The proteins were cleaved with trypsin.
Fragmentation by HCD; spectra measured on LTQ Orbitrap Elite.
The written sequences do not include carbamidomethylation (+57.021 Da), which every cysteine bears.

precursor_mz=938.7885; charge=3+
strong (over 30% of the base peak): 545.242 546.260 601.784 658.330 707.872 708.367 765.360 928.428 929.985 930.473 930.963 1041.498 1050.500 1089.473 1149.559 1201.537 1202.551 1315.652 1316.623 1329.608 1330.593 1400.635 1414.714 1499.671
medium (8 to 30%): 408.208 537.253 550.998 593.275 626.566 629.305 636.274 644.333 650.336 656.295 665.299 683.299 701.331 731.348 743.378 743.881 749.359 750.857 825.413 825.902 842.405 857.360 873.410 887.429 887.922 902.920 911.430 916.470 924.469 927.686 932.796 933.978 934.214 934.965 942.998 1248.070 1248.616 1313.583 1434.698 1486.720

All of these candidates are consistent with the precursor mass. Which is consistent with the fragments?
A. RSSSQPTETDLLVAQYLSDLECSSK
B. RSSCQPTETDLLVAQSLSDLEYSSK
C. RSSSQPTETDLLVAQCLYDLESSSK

C, RSSSQPTETDLLVAQCLYDLESSSK. Match counts for b and y ions: 15 for A, 5 for B and 22 for C.

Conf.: 0.99
Annotation: 1400.64: y12; 1202.55: b11; 601.78: b11 2+; 658.33: b12 2+; 928.43: y8; 1315.65: b12; 1201.54: y10; 1329.61: y11; 545.24: b10 2+; 1414.71: b13; 1089.47: b10; 707.87: b13 2+; 546.26: b5; 1041.50: y9; 765.36: y7; 537.25: y5; 873.41: b8; 408.21: y4; 743.88: b14 2+ isotope; 665.30: y11 2+; 650.34: y6; 887.43: b16 2+; 743.38: b14 2+; 932.80: prec-H2O 3+; 593.28: b11-NH3 2+; 656.30: y11-H2O 2+; 934.97: b17-H2O 2+